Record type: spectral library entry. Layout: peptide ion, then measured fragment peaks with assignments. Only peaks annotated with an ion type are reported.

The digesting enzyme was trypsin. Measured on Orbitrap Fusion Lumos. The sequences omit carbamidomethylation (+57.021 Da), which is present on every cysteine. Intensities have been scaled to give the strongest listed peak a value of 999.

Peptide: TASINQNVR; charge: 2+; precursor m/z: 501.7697
101.070 <132> <immonium Q>
145.097 <535> <a2>
173.092 <332> <b2>
173.128 <250> <SI-CO internal>
175.118 <189> <y1>
183.112 <378> <SI-H2O internal>
201.123 <274> <SI internal>
242.113 <198> <b3-H2O>
260.123 <121> <b3>
388.230 <59> <y3>
456.221 <76> <NQNV internal>
516.289 <161> <y4>
613.306 <80> <y5-NH3>
630.332 <969> <y5>
743.413 <214> <y6>
830.448 <999> <y7>
Certainty: 99%

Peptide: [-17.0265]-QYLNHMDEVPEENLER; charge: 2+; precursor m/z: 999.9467
110.071 <270> <immonium H>
175.119 <152> <y1>
224.114 <51> <NH-CO internal>
227.103 <24> <PE internal>
228.134 <33> <LN internal>
252.109 <61> <NH internal>
269.104 <40> <HM internal>
356.144 <31> <PEE internal>
383.149 <19> <NHM internal>
384.133 <37> <HMD internal>
388.187 <29> <b3>
417.245 <37> <y3>
470.189 <35> <PEEN internal>
513.176 <43> <HMDE internal>
514.262 <32> <y4-NH3>
531.288 <120> <y4>
583.271 <24> <PEENL internal>
611.293 <236> <a5>
622.260 <79> <b5-NH3>
639.288 <327> <b5>
660.330 <116> <y5>
712.314 <19> <PEENLE internal>
742.335 <36> <a6>
753.302 <19> <b6-NH3>
770.326 <103> <b6>
869.400 <76> <y7-NH3>
885.355 <139> <b7>
886.425 <999> <y7>
985.493 <209> <y8>
990.944 <20> <precursor-H2O 2+>
997.370 <77> <b8-NH3>
1014.398 <247> <b8>
1085.470 <54> <a9>
1113.462 <104> <b9>
1114.533 <256> <y9>
1212.532 <29> <y10-NH3>
1229.562 <507> <y10>
1360.601 <440> <y11>
1497.664 <192> <y12>
1611.710 <26> <y13>
Certainty: 99%

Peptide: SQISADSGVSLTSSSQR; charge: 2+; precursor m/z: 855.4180
175.118 <125> <y1>
183.112 <53> <IS-H2O internal>
199.072 <67> <b2-NH3>
201.124 <52> <IS internal>
216.098 <999> <b2>
274.102 <40> <SAD internal>
329.182 <121> <b3>
387.188 <57> <ISAD internal>
477.242 <67> <y4>
564.274 <186> <y5>
648.298 <58> <y6-NH3>
665.321 <219> <y6>
778.403 <165> <y7>
847.422 <56> <y8-H2O>
865.438 <599> <y8>
964.507 <165> <y9>
1021.522 <295> <y10>
1108.558 <443> <y11>
1223.583 <531> <y12>
1294.633 <256> <y13>
1381.652 <635> <y14>
1494.740 <172> <y15>
Certainty: 99%

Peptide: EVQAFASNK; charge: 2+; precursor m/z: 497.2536
101.071 <439> <immonium Q>
102.055 <90> <a1>
120.081 <234> <immonium F>
129.102 <408> <y1-H2O>
130.086 <64> <y1-NH3>
147.113 <160> <y1>
172.108 <48> <QA-CO internal>
191.118 <68> <AF-CO internal>
200.103 <104> <QA internal>
201.123 <964> <a2>
202.081 <41> <SN internal>
211.107 <351> <b2-H2O>
219.112 <146> <AF internal>
228.134 <117> <VQ internal>
229.117 <107> <b2>
243.144 <32> <y2-H2O>
244.128 <93> <y2-NH3>
261.155 <302> <y2>
273.120 <44> <ASN internal>
283.651 <70> <y5 2+>
290.149 <61> <AFA internal>
331.160 <89> <y3-NH3>
339.166 <889> <b3-H2O>
347.171 <64> <QAF internal>
348.187 <619> <y3>
357.177 <80> <b3>
402.198 <46> <y4-NH3>
410.203 <238> <b4-H2O>
419.225 <725> <y4>
566.292 <739> <y5>
637.329 <999> <y6>
747.376 <681> <y7-H2O>
748.361 <595> <y7-NH3>
765.386 <420> <y7>
Certainty: 99%

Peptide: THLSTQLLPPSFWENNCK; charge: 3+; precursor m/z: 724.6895
101.070 <18> <immonium Q>
110.071 <37> <immonium H>
120.081 <60> <immonium F>
129.102 <46> <y1-H2O>
130.086 <21> <y1-NH3>
133.042 <19> <immonium C(cam)>
147.112 <37> <y1>
157.097 <14> <PS-CO internal>
159.091 <17> <immonium W>
185.091 <21> <PS internal>
195.110 <15> <PP internal>
230.113 <19> <TQ internal>
239.114 <103> <b2>
251.151 <14> <HL internal>
282.144 <23> <PPS internal>
307.143 <38> <y2>
325.666 <21> <b6-H2O 2+>
332.159 <25> <PSF internal>
334.669 <25> <b6 2+>
352.197 <106> <b3>
421.187 <14> <y3>
429.212 <28> <PPSF internal>
439.231 <40> <b4>
522.267 <32> <b5-H2O>
535.231 <52> <y4>
540.276 <33> <b5>
631.271 <38> <y10-NH3 2+>
650.325 <129> <b6-H2O>
664.276 <49> <y5>
668.335 <280> <b6>
744.337 <41> <PPSFWE internal>
753.425 <50> <a7>
763.410 <78> <b7-H2O>
781.420 <399> <b7>
833.321 <18> <y6-NH3>
850.349 <97> <y6>
876.500 <21> <b8-H2O>
894.504 <134> <b8>
997.425 <56> <y7>
1084.450 <111> <y8>
1164.469 <45> <y9-NH3>
1181.502 <332> <y9>
1278.553 <999> <y10>
Certainty: 99%